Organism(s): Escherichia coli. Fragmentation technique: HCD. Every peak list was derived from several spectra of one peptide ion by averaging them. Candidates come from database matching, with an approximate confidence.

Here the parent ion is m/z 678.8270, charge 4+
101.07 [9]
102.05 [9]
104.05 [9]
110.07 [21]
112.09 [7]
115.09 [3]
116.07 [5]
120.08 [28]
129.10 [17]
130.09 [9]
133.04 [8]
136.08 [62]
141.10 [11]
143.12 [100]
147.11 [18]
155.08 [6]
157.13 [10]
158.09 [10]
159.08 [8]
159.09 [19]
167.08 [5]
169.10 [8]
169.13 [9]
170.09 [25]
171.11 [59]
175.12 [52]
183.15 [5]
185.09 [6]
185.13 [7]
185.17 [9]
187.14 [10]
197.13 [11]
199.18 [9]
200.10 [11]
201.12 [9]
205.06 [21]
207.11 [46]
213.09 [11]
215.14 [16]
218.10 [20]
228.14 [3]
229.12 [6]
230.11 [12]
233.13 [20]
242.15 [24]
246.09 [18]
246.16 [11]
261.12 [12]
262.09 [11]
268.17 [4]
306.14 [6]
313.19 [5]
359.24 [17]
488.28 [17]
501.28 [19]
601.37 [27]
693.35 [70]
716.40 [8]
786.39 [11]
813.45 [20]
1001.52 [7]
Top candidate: GLAYAPYADLVWC(cm)ETSTPDLELAR
ID confidence: 90%
Lower-ranked matches: -
Mods: carboxymethylation on C13; Share of listed intensity explained: 53%; Protein: Isocitrate lyase (aceA, P0A9G6); Species: Escherichia coli
Ions assigned:
| m/z | ion |
|---|---|
| 102.05 | imm. E |
| 112.09 | imm. R-NH3 |
| 136.08 | imm. Y |
| 141.10 | internal-AP-CO |
| 143.12 | a(2) |
| 157.13 | internal-LA-CO |
| 158.09 | y(1)-NH3 |
| 159.09 | imm. W |
| 169.10 | internal-AP |
| 171.11 | b(2) |
| 175.12 | y(1) |
| 185.09 | internal-PD-CO |
| 185.13 | internal-LA |
| 201.12 | internal-DL-CO |
| 213.09 | internal-PD |
| 229.12 | internal-DL |
| 233.13 | internal-PY-CO |
| 242.15 | b(3) |
| 246.16 | y(2) |
| 261.12 | internal-PY |
| 306.14 | internal-AYA |
| 359.24 | y(3) |
| 488.28 | y(4) |
| 601.37 | y(5) |
| 716.40 | y(6) |
| 813.45 | y(7) |
| 1001.52 | y(9) |